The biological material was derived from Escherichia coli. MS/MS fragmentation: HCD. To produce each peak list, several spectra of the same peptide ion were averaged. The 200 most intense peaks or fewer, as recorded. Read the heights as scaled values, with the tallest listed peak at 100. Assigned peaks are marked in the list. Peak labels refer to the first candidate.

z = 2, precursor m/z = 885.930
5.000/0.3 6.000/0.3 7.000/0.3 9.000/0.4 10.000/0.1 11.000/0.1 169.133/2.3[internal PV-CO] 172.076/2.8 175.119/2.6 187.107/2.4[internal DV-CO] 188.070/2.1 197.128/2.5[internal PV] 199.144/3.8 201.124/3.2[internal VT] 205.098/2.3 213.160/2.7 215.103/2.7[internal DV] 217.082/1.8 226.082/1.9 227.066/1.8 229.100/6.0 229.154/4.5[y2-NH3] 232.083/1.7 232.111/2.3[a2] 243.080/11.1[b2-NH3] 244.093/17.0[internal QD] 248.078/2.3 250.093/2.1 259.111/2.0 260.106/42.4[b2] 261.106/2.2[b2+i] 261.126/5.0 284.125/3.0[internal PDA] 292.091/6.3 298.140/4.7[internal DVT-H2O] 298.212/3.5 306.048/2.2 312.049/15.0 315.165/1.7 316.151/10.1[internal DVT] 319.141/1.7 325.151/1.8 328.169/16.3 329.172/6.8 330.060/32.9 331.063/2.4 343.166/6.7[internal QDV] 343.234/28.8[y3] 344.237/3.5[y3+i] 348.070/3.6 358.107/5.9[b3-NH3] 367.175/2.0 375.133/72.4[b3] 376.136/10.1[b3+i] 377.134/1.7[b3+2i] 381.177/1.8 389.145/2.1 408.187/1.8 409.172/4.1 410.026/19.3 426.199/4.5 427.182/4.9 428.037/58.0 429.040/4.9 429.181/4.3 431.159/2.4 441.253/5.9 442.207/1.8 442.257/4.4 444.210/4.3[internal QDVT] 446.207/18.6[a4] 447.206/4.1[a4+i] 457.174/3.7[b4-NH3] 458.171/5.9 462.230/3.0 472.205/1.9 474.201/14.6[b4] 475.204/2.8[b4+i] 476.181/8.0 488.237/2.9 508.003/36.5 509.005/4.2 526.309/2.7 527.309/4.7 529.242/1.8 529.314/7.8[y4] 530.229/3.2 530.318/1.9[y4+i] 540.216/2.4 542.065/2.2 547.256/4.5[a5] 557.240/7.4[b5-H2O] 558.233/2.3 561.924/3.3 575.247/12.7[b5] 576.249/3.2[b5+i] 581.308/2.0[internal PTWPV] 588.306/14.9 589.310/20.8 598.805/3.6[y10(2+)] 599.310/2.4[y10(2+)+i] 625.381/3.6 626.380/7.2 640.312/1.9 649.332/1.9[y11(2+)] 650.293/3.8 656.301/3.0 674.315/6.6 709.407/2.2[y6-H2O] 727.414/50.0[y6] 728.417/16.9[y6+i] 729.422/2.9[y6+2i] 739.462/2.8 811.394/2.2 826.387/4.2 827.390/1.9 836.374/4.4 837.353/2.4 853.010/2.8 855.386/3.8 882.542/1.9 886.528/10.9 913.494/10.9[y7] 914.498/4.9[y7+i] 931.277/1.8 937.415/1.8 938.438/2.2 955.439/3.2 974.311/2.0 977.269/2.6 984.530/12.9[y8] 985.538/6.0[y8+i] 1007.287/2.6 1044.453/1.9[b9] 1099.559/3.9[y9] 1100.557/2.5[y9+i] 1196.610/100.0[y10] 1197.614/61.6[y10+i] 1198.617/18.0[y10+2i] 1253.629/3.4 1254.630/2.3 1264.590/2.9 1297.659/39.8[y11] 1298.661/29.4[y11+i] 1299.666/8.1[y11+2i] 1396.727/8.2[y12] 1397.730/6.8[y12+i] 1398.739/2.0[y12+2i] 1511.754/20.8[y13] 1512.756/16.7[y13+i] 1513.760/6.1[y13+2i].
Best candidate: MQDVTPDAWPTWPVK, 99%
Modifications: none | Elemental formula: C82H119N19O23S | Cleavages seen: 10 of 14 | Protein: Phytase AppA (appA, P07102) | Position in protein: 51-65 | Order not fixed by the main ion series: M1-Q2, P10-T11, P13-K15